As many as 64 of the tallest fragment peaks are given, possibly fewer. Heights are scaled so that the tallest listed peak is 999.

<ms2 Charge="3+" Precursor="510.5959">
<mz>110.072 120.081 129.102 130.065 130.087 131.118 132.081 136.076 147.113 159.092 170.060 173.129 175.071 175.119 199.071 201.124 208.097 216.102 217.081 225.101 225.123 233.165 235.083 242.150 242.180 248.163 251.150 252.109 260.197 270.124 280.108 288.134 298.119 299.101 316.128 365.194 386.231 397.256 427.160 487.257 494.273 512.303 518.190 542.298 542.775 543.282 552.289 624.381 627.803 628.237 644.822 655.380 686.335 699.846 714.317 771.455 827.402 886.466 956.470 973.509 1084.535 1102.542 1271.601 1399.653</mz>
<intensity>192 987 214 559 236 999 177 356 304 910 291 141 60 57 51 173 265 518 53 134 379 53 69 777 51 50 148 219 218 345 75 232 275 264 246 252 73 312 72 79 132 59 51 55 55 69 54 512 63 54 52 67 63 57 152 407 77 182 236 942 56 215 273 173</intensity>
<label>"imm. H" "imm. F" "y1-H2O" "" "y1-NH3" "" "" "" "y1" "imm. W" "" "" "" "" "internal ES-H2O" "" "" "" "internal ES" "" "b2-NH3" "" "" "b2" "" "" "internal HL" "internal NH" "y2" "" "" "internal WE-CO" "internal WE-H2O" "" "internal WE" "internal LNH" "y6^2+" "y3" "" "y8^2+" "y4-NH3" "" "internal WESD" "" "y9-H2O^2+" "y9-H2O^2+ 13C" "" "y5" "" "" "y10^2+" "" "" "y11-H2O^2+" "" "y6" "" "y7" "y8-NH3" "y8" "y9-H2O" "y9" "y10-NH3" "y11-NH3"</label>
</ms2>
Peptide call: LQWESDFLNHLK
Confidence in the match: 0.99
Calculated mass: 1528.7674 Da | Intensity explained: 64% | Cleavages seen: 9 of 11 | Protein's organism: Verticillium dahliae | Termini: one end was not made by the enzyme | Residues whose order the peaks leave open: L1-Q2, L8-N9

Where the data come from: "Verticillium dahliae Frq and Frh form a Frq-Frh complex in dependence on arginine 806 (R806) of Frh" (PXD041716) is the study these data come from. The sample was taken from Verticillium dahliae JR2. Recorded for this sample: strain: JR2; material: mycelium; medium: simulated xylem medium; time: 2 days; extract: GFP pull-down eluate. Protease used: trypsin. Mass spectrometer: Q Exactive HF. Fragments with a clear isotope pattern were recalculated as singly charged ions.